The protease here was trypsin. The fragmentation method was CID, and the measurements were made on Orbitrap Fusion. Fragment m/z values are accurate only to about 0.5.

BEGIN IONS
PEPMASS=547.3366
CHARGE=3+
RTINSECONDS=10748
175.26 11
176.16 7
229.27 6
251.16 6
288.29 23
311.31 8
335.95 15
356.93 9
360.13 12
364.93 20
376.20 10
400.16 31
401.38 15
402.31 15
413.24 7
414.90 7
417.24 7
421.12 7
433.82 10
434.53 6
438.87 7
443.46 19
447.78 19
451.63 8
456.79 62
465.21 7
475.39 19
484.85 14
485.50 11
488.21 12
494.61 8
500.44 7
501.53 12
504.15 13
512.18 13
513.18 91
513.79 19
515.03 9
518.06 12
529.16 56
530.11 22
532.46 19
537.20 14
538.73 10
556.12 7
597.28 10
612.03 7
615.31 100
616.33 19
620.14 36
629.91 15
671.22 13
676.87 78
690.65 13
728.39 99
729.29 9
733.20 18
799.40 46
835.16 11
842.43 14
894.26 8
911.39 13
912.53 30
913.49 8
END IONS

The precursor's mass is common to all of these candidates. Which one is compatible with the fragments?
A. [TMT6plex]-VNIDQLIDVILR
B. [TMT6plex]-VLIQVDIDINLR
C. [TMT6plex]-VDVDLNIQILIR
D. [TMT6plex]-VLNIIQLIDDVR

The answer is [TMT6plex]-VNIDQLIDVILR, option A.

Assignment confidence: 99%
Assigned peaks:
- 615.31: y5
- 728.39: y6
- 513.18: b7²⁺
- 676.87: b10²⁺
- 456.79: b6²⁺
- 799.40: b5
- 620.14: b9²⁺
- 912.53: b6
- 288.29: y2
- 364.93: y6²⁺
- 443.46: b2
- 447.78: b6-H2O²⁺
- 616.33: y5 13C
- 671.22: b4
- 175.26: y1
- 485.50: y8²⁺
- 597.28: y5-H2O
- 729.29: y6 13C
- 913.49: b6 13C
- 500.44: y4